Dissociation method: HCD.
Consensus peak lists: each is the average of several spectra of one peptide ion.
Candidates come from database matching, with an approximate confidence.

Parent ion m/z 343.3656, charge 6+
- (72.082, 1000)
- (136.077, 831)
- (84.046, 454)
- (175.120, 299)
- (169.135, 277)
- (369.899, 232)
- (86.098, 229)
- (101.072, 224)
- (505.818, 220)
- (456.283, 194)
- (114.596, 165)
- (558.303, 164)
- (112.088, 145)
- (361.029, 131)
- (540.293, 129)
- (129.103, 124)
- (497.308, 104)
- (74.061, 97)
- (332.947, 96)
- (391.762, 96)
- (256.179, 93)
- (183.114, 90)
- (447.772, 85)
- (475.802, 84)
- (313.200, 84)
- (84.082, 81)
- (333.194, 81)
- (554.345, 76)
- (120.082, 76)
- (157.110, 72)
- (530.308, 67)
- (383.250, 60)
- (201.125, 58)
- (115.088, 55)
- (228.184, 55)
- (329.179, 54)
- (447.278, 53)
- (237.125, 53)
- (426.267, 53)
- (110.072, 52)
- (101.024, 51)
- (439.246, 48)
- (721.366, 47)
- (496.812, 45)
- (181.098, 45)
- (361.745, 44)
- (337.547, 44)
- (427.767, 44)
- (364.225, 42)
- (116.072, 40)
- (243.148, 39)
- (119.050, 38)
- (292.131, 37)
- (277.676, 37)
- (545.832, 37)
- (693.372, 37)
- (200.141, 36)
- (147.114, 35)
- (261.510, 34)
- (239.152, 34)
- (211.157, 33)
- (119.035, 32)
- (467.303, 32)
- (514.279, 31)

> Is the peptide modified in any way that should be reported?
Modifications to report: none.

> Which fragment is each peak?
175.120 (y1 +R); 391.762 (y6++); 261.510 (y6+++); 456.283 (y7++ +E); 505.818 (y8++ +V); 337.547 (y8+++); 554.345 (y9++ +P); 369.899 (y9+++); 256.179 (b2 +RV); 313.200 (b3 +G); 558.303 (b6 +GST); 721.366 (b7 +Y); 157.110 (y1-H2O); 383.250 (y6-NH3++); 447.278 (y7-H2O++); 447.772 (y7-NH3++); 496.812 (y8-H2O++); 497.308 (y8-NH3++); 545.832 (y9-NH3++); 239.152 (b2-NH3); 120.082 (b2-NH3++); 439.246 (b5-H2O); 540.293 (b6-H2O); 514.279 (b10-H2O++); 228.184 (a2); 530.308 (a6); 693.372 (a7); 292.131 (YQ internal); 72.082 (immonium V); 74.061 (immonium T); 84.046 (immonium E-H2O); 101.072 (immonium Q); 112.088 (immonium R-NH3); 136.077 (immonium Y)

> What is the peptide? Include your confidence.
{"RVGGSTYQVPVEVRPVRR": "99%"}

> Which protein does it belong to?
Small ribosomal subunit protein uS7 (rpsG, P02359), residues 79 to 96.